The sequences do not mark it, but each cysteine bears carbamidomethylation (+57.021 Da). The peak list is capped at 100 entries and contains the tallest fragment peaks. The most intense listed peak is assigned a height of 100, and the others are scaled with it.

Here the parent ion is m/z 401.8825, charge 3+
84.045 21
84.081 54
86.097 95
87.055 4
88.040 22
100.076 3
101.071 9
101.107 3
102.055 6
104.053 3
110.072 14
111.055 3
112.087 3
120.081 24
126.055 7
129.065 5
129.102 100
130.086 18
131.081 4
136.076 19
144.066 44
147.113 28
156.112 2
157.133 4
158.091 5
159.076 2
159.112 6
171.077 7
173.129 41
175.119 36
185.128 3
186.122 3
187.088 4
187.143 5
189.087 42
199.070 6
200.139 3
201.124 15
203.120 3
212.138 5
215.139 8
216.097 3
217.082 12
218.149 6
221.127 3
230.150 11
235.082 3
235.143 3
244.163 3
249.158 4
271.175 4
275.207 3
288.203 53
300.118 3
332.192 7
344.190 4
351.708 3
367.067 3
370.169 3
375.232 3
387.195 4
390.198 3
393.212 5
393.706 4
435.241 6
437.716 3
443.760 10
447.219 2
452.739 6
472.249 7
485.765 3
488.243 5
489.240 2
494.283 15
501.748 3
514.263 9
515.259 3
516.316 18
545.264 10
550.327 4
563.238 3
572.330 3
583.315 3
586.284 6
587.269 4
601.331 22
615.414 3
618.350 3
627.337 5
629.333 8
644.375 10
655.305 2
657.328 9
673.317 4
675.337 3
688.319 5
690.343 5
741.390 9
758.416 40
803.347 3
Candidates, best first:
  DTTKNQDILR: 50%
  DTTKNQDLLR: 50%
I/L variants: identical fragment masses.
Peak assignments, taking the likeliest candidate:
- 175.119: y1
- 288.203: y2
- 516.316: y4
- 644.375: y5
- 758.416: y6
- 443.760: y7^2+
- 494.283: y8^2+
- 217.082: b2
- 688.319: b6
- 803.347: b7
- 515.259: b9^2+
- 158.091: y1-NH3
- 271.175: y2-NH3
- 741.390: y6-NH3
- 435.241: y7-NH3^2+
- 485.765: y8-NH3^2+
- 199.070: b2-H2O
- 300.118: b3-H2O
- 88.040: a1
- 189.087: a2
- 344.190: TKN internal
- 472.249: TKNQ internal
- 84.045: immonium Q-NH3
- 84.081: immonium K-NH3
- 86.097: immonium L/I
- 87.055: immonium N
- 101.071: immonium Q
- 101.107: immonium K
- 112.087: immonium R-NH3

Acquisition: Source species: Arabidopsis thaliana. Arabidopsis plants expressing tagged URT1 or a mutant form (m1URT1) were used for immunoprecipitation with formaldehyde crosslinking, followed by LC-MS/MS to find URT1 interacting proteins. Tagged-URT1 pull-downs were compared with control pull-downs from Col-0 or GFP-only plants. Anti-myc or anti-GFP magnetic bead IP from flower extracts, formaldehyde crosslinking in some; trypsin digestion; nanoLC-MS/MS on Q Exactive+ or TripleTOF 5600; spectral count quantification. The digestion used trypsin.